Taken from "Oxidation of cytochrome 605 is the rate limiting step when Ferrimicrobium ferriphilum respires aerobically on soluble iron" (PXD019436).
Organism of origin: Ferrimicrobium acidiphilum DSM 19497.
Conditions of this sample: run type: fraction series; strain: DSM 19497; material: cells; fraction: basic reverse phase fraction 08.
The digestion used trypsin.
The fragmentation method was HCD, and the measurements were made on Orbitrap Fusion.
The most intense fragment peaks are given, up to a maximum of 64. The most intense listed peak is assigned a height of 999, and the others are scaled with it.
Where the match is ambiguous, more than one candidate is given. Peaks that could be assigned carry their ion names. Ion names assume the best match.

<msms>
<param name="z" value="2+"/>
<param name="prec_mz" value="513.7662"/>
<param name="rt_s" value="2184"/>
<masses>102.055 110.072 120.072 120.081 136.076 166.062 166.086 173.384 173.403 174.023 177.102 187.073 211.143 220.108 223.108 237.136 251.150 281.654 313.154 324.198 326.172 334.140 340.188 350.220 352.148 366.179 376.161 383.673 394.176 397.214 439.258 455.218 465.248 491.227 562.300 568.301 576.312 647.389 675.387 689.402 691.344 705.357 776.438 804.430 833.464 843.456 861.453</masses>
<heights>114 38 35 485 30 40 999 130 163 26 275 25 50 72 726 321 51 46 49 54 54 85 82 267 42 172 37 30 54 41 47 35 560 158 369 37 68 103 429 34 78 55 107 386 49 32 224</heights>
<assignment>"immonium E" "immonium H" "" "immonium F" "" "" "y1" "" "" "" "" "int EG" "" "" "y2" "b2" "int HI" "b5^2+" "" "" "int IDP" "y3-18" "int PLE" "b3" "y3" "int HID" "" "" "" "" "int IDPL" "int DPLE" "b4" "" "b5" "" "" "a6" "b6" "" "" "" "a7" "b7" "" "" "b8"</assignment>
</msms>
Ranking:
* VHIDPLEGF [0.99]
Modified residues: none; Elemental formula: C48H71N11O14; Monoisotopic mass: 1025.5182 Da; Explained intensity: 78%; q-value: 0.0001; Measured neutral mass: 1025.518 Da; Order taken from the database: V1-H2